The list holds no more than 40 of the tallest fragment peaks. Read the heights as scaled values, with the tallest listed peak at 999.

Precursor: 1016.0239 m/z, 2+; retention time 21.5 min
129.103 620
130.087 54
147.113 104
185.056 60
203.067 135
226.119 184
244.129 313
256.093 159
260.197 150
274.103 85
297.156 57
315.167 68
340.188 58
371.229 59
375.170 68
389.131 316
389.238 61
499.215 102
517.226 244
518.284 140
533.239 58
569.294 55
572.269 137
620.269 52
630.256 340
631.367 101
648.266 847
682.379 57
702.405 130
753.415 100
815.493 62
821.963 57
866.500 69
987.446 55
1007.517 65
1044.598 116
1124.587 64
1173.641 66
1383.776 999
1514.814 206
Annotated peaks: 147.113 y1; 260.197 y2; 389.238 y3; 518.284 y4; 631.367 y5; 702.405 y6; 815.493 y7; 1044.598 y9; 1173.641 y10; 1383.776 y12; 1514.814 y13; 821.963 y14²⁺; 203.067 b2; 274.103 b3; 389.131 b4; 517.226 b5; 648.266 b6; 987.446 b9; 129.103 y1-H2O; 130.087 y1-NH3; 371.229 y3-H2O; 185.056 b2-H2O; 256.093 b3-H2O; 499.215 b5-H2O; 630.256 b6-H2O; 620.269 a6; 1007.517 parent-NH3²⁺; 244.129 int(DK); 315.167 int(ADK); 340.188 int(PLE); 375.170 int(DKM); 569.294 int(PLETQ); 682.379 int(PLETQL)
Peptide call: DSADKMPLETQLAIEEIK
Certainty: 60%
Also possible: DSADKMPLETQLALEEIK, probability 35%
Neutral mass: 2030.033 Da

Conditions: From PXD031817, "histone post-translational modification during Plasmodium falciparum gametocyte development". Sample organism: Plasmodium falciparum 3D7. The study characterizes histone post-translational modifications in Plasmodium falciparum gametocytes across development. Histones were extracted from early (day 4, stage II), middle (day 8, stage III-IV) and late (day 12, stage V) gametocytes and analysed by mass spectrometry. The sample: strain: 3D7; material: gametocytes; extract: acid-extracted histones, in-gel digest. The digest was prepared with trypsin. Mass spectrometer used: Q Exactive Plus.